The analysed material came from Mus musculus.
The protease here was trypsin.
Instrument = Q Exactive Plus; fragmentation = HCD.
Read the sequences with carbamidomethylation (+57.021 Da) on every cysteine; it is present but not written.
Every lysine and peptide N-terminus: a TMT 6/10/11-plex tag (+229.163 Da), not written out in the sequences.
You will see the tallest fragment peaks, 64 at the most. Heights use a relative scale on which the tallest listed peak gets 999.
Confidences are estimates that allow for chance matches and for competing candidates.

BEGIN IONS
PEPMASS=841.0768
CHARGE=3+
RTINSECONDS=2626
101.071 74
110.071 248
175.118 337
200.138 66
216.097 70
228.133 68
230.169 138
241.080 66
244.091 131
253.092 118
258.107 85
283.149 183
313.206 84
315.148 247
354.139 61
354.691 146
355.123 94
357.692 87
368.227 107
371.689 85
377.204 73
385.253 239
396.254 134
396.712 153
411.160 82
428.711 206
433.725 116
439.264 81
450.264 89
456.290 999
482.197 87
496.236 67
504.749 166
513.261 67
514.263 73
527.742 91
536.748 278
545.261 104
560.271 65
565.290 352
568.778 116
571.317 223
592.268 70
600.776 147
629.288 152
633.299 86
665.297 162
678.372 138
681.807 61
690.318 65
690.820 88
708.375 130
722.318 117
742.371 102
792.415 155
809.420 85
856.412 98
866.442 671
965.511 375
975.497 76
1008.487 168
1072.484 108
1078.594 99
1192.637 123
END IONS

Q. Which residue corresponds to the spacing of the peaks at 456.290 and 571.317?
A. The peaks are 115.027 apart, matching aspartate (D) with residue mass 115.027.

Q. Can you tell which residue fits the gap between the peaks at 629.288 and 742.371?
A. Peak-to-peak difference 113.083; matches leucine or isoleucine (L/I), residue mass 113.084.

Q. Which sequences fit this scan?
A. M[Oxidation]HDLNTDQENLVGTHDAPIR - almost certain

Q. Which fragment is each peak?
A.
- 456.290: y4
- 866.442: y8
- 965.511: y9
- 565.290: b3-CH4SO
- 175.118: y1
- 536.748: b7 2+
- 110.071: immonium H
- 315.148: b3 2+
- 385.253: y3
- 571.317: y5
- 428.711: b5 2+
- 1008.487: b7-CH4SO
- 665.297: b9 2+
- 792.415: b5-CH4SO
- 629.288: b3
- 600.776: b8 2+
- 354.691: y6 2+
- 678.372: b4-CH4SO
- 230.169: tag ion
- 244.091: internal DQ
- 708.375: y6
- 1192.637: y11
- 253.092: internal HD
- 722.318: b10 2+
- 433.725: y8 2+
- 1072.484: b7
- 368.227: y3-NH3
- 742.371: b4
- 1078.594: y10
- 856.412: b5
- 527.742: b7-H2O 2+
- 450.264: b2-CH4SO
- 258.107: internal QE
- 371.689: b4 2+
- 809.420: y7
- 411.160: internal GTHD
- 439.264: y4-NH3
- 101.071: immonium Q
- 514.263: b2
- 377.204: b1
- 592.268: b8-NH3 2+
- 216.097: internal NT
- 228.133: internal LN
- 200.138: internal LN-CO
- 354.139: internal THD

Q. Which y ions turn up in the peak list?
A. y1, y3, y4, y5, y6, y7, y8, y9, y10 and y11.

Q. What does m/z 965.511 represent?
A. Ion: y9. m/z: 965.511. Corresponds to the last 9 residues (VGTHDAPIR), charge 1+.